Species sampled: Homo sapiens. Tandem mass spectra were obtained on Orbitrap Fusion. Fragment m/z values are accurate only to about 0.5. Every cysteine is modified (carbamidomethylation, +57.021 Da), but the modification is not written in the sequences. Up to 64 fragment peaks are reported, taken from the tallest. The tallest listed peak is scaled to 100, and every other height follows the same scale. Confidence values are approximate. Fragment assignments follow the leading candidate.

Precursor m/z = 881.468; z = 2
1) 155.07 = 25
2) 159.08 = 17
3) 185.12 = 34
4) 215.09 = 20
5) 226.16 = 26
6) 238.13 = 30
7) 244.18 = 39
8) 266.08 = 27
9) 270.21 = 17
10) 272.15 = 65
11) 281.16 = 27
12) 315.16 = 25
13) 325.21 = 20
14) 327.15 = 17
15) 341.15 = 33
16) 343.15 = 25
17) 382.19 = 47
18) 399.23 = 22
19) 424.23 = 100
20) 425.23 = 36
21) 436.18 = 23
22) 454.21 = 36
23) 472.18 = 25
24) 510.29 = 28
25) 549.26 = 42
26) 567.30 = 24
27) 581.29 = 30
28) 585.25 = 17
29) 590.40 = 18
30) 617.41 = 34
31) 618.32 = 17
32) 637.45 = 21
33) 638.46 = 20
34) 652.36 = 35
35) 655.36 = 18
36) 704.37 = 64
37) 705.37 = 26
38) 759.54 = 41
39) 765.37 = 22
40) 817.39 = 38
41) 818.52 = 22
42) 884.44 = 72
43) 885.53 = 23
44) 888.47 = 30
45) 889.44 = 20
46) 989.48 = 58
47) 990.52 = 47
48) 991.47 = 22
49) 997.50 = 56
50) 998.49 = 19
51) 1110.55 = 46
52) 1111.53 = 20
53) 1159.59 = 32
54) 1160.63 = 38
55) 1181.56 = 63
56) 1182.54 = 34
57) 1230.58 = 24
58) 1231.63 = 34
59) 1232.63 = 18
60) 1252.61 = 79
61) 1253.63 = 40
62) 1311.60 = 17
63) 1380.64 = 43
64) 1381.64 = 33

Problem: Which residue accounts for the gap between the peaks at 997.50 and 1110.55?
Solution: The separation is 113.05, consistent with leucine or isoleucine (L/I) at residue mass 113.08.

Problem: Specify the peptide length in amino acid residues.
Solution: The peptide has 16 residues.

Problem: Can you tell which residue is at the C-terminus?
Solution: R, arginine.

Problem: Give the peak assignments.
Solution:
  1252.61 y(12)
  884.44 y(8)
  272.15 y(2)
  1181.56 y(11)
  997.50 y(9)
  382.19 b(3)
  1110.55 y(10)
  1380.64 y(13)
  759.54 y(14)^2
  1253.63 y(12)+i
  652.36 b(6)
  185.12 y(1)
  1182.54 y(11)+i
  1381.64 y(13)+i
  581.29 b(5)
  510.29 b(4)
  1230.58 b(12)-NH3
  885.53 y(8)+i
  765.37 b(7)
  1111.53 y(10)+i
  998.49 y(9)+i

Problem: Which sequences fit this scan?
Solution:
1. LMHQAALLGQALQDSR[Label:13C(6)15N(4)], secure, 99%